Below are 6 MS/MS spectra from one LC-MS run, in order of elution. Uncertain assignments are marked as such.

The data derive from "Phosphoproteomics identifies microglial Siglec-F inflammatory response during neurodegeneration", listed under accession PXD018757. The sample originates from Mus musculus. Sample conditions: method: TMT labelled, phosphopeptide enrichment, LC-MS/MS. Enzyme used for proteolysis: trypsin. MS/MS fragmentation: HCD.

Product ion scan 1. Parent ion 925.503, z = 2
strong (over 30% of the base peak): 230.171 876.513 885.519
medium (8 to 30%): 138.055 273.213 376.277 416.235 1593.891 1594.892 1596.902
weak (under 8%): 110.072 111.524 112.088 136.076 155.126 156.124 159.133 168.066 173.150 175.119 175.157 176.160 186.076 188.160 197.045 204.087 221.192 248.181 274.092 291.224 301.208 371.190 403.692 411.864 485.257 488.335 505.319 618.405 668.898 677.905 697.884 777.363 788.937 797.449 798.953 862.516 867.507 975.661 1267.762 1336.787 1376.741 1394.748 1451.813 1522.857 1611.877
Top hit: (tmt)-ADS(ph)YEK(tmt)LEK(tmt) (very strong)
Chemical formula: C71[13C]12H136N14[15N]3O27P
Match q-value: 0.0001
Residues whose order the peaks leave open: Y4-E5
Ions assigned:
  876.513 p-H3PO4++
  230.171 cleaved tag
  416.235 b2
  376.277 y1
  273.213 a1
  668.898 y7-H3PO4++
  485.257 b3-H3PO4
  505.319 y2
  301.208 b1
  1336.787 y7-H3PO4
  777.363 b5-H3PO4
  1267.762 y6
  618.405 y3
  975.661 y4
  1451.813 y8-H3PO4
  1376.741 b8-H3PO4
  488.335 y4++
  136.076 imm(Y)

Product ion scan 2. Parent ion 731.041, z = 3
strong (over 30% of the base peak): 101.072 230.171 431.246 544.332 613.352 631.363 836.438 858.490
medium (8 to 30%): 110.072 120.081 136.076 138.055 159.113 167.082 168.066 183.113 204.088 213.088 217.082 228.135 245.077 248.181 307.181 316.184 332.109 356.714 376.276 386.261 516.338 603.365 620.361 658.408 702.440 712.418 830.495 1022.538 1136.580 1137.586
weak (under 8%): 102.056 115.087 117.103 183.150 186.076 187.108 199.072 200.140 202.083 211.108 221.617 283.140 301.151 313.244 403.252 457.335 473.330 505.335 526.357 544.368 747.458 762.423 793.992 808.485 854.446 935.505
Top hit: (tmt)-GGSISVQVNSVK(tmt)FDS(ph)E (strong)
Chemical formula: C86[13C]8H154N21[15N]2O34P
Residues whose order the peaks leave open: G1-S3, V6-Q7, V8-S15
Ions assigned:
  631.363 b5
  230.171 cleaved tag
  613.352 b5-H2O
  431.246 b3
  101.072 imm(Q)
  858.490 b7
  544.332 b4
  836.438 y5-H3PO4
  217.082 y2-H3PO4
  332.109 y3-H3PO4
  516.338 a4
  159.113 int SV-CO
  120.081 imm(F)
  228.135 int VQ
  712.418 b6-H2O
  1022.538 b15++
  603.365 a5
  620.361 int K(tmt)FD
  658.408 int NSVK(tmt)
  1136.580 y8-H3PO4
  830.495 a7
  102.056 imm(E)
  505.335 int K(tmt)F
  544.368 int SVK(tmt)
  403.252 a3
  200.140 int VQ-CO
  935.505 y6-H3PO4
  202.083 int NS
  187.108 int SV
  301.151 int VNS
  526.357 int SVK(tmt)-H2O
  283.140 int VNS-H2O
  457.335 int VK(tmt)

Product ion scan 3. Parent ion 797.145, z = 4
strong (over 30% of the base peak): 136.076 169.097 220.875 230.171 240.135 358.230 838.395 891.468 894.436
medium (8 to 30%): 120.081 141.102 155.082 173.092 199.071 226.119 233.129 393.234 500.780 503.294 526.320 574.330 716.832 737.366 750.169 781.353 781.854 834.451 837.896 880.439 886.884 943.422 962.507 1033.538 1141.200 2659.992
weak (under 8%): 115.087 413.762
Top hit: (tmt)-YAASDS(ph)EPERDELLVPAAAGPYATVQR (strong)
Chemical formula: C133[13C]4H215N35[15N]O49P
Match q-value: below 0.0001
Residues whose order the peaks leave open: A2-D5, S6-L13, V15-A17, P21-Y22, T24-R27
Ions assigned:
  136.076 imm(Y)
  169.097 int PA
  240.135 int PAA
  894.436 b14-H3PO4++
  230.171 cleaved tag
  891.468 y8
  943.422 b14++
  574.330 y5
  781.854 b12-H3PO4++ iso1
  781.353 b12-H3PO4++
  834.451 y7
  962.507 y9
  141.102 int PA-CO
  226.119 int AGP
  1033.538 y10
  503.294 y4
  716.832 b11-H3PO4++
  886.884 b13++
  393.234 b1
  837.896 b13-H3PO4++
  155.082 int GP
  173.092 int AT
  737.366 b5

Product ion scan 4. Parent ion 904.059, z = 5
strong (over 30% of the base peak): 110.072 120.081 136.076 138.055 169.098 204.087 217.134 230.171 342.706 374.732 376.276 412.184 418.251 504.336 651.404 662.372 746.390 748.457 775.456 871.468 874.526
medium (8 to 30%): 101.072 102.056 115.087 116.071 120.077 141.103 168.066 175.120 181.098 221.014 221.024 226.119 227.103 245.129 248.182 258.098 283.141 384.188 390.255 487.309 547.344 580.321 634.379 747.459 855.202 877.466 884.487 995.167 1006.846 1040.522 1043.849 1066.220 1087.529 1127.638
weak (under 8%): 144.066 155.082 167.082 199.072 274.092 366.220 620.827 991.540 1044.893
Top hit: (tmt)-STPFIVPSS(ph)PTEQGGRK(tmt)DEPM(ox)DM(ox)SVIPAGGEPFQK(tmt) (moderate) / (tmt)-STPFIVPS(ph)SPTEQGGRK(tmt)DEPM(ox)DM(ox)SVIPAGGEPFQK(tmt) (very weak)
These differ only in where the modification sits.
Ions assigned for the leading candidate:
  748.457 y4
  376.276 y1
  504.336 y2
  230.171 cleaved tag
  374.732 y4++
  775.456 b5
  662.372 b4
  217.134 int PF-CO
  120.081 imm(F)
  651.404 y3
  418.251 b2
  874.526 b6
  169.098 int PA
  412.184 int PAGGE
  283.141 int PAGG
  101.072 imm(Q)
  747.459 a5
  102.056 imm(E)
  580.321 y9++
  226.119 int PAG
  487.309 a3
  141.103 int PA-CO
  245.129 int PF
  634.379 y3-NH3
  227.103 int EP
  390.255 a2
  1127.638 b9-H3PO4
  991.540 y7
  366.220 y4-NH3++

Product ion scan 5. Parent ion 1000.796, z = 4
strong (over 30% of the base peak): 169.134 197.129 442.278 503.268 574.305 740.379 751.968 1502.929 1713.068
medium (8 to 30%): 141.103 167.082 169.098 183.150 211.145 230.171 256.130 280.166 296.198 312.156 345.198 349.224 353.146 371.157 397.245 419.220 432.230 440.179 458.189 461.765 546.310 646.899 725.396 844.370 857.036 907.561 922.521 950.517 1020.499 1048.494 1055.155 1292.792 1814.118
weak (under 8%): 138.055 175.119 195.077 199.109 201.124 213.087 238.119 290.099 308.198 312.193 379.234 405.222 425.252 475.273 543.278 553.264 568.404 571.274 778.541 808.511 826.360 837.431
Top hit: (tmt)-DSAAPS(ph)PIPASDSLSADPVVTPLPLPLK(tmt)PGEPGLR (strong)
Chemical formula: C171[13C]8H294N41[15N]2O57P
Residues whose order the peaks leave open: P5-I8, P9-D17, P18-V20, P24-L25, P26-K28, P29-E31, P32-L34
Ions assigned:
  574.305 b4
  751.968 y12++
  1502.929 y12
  740.379 b6-H3PO4
  197.129 int PV
  169.134 int PV-CO
  1713.068 y14
  503.268 b3
  442.278 y4
  1292.792 y10
  950.517 b8-H3PO4
  371.157 int PASD
  646.899 y10++
  725.396 y7
  183.150 int PI-CO
  857.036 y14++
  1048.494 b8
  169.098 int AP
  296.198 int PVV
  546.310 a4
  230.171 cleaved tag
  211.145 int PI
  256.130 int PAS
  907.561 y15++
  141.103 int AP-CO
  458.189 int PASDS
  1055.155 y18++
  312.156 int DPV
  1020.499 a8
  1814.118 y15
  432.230 b2
  345.198 b1
  397.245 int PVVT
  175.119 y1
  201.124 int SL
  475.273 a3
  778.541 int PLPLK(tmt)
  837.431 b7-H3PO4
  308.198 int PIP
  379.234 int PIPA
  808.511 y13++
  568.404 int PLK(tmt)
  213.087 int DP
  238.119 int PAS-H2O
  290.099 int SDS
  199.109 int TP
  571.274 int PASDSL
  425.252 y4-NH3
  312.193 int TPL

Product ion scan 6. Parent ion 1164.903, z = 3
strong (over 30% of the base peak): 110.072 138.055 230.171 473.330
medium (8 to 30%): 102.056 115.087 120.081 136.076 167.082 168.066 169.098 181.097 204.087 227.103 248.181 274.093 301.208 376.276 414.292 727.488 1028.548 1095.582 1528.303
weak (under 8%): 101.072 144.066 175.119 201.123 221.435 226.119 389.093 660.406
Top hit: (tmt)-AILTVEDLTEVERLEDLDTC(cam)M(ox)M(ox)T(ph)PK(tmt) (moderate) / (tmt)-AILTVEDLTEVERLEDLDT(ph)C(cam)M(ox)M(ox)TPK(tmt) (very weak) / (tmt)-AILT(ph)VEDLTEVERLEDLDTC(cam)M(ox)M(ox)TPK(tmt) (very weak)
These differ only in where the modification sits.
Ions assigned for the leading candidate:
  230.171 cleaved tag
  473.330 y2
  376.276 y1
  301.208 b1
  727.488 b5
  102.056 imm(E)
  414.292 b2
  1028.548 b16++